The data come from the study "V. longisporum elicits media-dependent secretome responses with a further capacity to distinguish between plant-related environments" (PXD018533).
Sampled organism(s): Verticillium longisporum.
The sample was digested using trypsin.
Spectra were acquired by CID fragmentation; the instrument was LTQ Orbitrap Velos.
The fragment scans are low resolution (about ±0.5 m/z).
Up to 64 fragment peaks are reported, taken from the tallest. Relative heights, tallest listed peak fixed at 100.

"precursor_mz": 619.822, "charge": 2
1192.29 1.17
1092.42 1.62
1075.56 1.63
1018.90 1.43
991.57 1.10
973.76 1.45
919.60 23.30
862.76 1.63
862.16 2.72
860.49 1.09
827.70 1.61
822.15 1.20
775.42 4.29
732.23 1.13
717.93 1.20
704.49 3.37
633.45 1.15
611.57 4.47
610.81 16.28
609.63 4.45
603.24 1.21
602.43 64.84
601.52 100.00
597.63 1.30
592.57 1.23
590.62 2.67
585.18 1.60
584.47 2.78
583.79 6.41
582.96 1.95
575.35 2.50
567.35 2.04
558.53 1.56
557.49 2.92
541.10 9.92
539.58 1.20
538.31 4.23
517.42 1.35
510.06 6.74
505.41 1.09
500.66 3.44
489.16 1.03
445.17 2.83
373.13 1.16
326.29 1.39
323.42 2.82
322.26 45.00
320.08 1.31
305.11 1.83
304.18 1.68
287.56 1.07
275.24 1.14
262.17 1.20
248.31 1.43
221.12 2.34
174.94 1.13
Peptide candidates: {"YGVGSANTQLTK": "confident"}
Chemical formula: C53H87N15O19; Theoretical neutral mass: 1237.6303 Da
Peaks accounted for: 590.62 [y5], 704.49 [y6], 775.42 [y7], 919.60 [y9], 510.06 [y10^2+], 538.31 [y11^2+], 221.12 [b2], 610.81 [precursor-H2O^2+]